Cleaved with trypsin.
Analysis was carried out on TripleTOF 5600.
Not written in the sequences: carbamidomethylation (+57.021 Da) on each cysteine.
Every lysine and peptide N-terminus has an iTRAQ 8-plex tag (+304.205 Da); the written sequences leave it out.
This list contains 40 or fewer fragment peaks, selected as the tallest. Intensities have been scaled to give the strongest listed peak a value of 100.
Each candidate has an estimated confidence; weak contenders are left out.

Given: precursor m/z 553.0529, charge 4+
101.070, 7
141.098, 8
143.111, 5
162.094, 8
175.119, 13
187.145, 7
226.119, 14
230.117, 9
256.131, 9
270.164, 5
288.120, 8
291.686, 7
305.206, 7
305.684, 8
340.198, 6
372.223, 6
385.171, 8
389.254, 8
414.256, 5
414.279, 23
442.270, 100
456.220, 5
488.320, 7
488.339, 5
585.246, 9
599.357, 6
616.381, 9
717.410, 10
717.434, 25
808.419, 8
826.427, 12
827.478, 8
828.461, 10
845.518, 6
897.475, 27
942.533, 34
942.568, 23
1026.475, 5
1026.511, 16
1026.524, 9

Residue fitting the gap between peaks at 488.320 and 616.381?
Spacing 128.061 -> glutamine (Q), residue mass 128.059.

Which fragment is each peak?
101.070 immonium Q, 175.119 y1+, 226.119 internal-QP, 270.164 b2++, 288.120 internal-ASE, 305.684 b3++, 340.198 b4-H2O++, 372.223 y3-NH3+, 385.171 internal-PASE, 389.254 y3+, 414.279 a1+, 442.270 b1+, 488.320 y4+, 585.246 internal-PASEAE, 599.357 y5-NH3+, 616.381 y5+, 717.434 y6+, 808.419 b5-H2O+, 826.427 b5+, 827.478 y7-H2O+, 828.461 y7-NH3+, 897.475 b6+, 942.533 y8+, 1026.511 b7+

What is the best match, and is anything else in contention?
HPASEAEIQPQTQVTLR 0.99

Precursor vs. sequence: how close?
The deviation from the calculated m/z of 553.0524 is +0.9 ppm.